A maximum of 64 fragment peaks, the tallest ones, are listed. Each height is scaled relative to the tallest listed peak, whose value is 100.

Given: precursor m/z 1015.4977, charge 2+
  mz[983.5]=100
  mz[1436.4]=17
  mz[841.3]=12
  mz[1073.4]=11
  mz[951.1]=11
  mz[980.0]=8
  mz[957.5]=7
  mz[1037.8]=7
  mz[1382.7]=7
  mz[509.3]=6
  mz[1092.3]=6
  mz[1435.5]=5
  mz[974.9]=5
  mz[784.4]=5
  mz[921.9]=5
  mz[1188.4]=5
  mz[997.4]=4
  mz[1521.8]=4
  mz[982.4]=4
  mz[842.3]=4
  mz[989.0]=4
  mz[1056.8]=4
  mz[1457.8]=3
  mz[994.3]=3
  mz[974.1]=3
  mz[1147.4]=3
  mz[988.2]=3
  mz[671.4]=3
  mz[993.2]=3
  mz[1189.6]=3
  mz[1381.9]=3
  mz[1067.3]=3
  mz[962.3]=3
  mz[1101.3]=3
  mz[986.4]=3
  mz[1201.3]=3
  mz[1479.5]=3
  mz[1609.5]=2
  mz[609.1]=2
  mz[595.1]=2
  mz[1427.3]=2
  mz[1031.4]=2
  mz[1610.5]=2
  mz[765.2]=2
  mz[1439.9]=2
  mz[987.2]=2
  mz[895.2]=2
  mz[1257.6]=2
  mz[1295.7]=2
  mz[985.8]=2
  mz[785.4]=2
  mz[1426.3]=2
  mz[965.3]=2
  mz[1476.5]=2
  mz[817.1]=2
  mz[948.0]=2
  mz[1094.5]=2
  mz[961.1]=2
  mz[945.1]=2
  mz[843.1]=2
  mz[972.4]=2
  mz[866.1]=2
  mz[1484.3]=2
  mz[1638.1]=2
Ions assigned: y4 (509.3), b12 (1521.8)
Putative IDs:
* (tmt)-M(ox)LTNAMEVTGLDGNYR - 0.65
* (tmt)-MLTNAM(ox)EVTGLDGNYR - 0.20
The doubt is over which residue is modified.
Organism: Homo sapiens
Measured neutral mass: 2028.981 Da

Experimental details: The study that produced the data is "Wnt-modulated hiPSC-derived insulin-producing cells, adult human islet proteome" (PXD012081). Material from Homo sapiens was analysed. Digestion enzyme: trypsin. Which instrument and fragmentation? Orbitrap Fusion and CID. Fragment m/z values are accurate only to about 0.5.